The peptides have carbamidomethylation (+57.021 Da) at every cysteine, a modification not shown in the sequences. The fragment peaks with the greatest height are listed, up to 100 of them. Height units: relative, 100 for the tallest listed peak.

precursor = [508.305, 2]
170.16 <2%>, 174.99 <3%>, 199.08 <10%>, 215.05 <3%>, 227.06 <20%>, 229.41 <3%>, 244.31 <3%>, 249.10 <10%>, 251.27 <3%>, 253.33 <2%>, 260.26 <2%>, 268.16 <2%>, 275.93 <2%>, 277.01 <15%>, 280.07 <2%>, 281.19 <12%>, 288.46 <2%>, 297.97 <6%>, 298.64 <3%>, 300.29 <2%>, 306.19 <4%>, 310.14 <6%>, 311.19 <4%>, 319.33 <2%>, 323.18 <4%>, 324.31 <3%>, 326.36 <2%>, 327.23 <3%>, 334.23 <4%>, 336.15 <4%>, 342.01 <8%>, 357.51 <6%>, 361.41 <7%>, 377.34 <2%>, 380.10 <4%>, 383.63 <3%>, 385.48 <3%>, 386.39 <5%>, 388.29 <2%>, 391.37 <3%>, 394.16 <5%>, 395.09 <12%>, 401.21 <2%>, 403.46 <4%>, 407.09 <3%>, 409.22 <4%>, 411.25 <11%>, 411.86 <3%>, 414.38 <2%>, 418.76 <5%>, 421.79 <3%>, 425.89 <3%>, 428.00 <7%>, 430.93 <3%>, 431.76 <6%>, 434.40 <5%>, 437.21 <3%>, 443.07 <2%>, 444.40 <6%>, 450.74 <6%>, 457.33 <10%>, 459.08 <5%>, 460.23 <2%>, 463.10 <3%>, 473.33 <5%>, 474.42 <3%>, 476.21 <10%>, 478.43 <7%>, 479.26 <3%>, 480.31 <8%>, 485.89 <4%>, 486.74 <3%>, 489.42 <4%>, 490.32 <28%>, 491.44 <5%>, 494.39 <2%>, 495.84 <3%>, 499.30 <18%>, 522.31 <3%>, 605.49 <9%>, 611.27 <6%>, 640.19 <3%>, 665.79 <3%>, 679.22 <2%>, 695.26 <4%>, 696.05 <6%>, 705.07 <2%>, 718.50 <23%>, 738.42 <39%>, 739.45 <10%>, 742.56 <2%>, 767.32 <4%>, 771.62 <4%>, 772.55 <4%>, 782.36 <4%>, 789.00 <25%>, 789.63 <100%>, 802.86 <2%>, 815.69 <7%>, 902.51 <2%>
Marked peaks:
260.26	y2 +LK
361.41	y3 +T
476.21	y4 +D
605.49	y5 +E
718.50	y6 +L
789.63	y7 +A
902.51	y8 +L
227.06	b2 +LL
411.25	b4 +AL
281.19	b3-NH3
522.31	b5-H2O
738.42	b7-H2O
199.08	a2
499.30	p-H2O 2+
739.45	b7-H2O isotope
Peptide: LLALEDTLK
ID confidence: 0.99
Bonds covered: 7 of 8 | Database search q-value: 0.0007 | From protein: Chaperone protein ClpB (clpB, A0ABY6HJ26) | Residues: 567-575 | Species: Acetobacterium wieringae | Precursor neutral mass: 1014.595 Da

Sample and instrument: Species listed for the study: Acetobacterium wieringae and Anaerotignum neopropionicum DSM 3847. Proteolysis: trypsin. Instrument used: LTQ Orbitrap. Fragmentation used: CID. Fragments were measured at unit resolution, so match them within 0.5 m/z.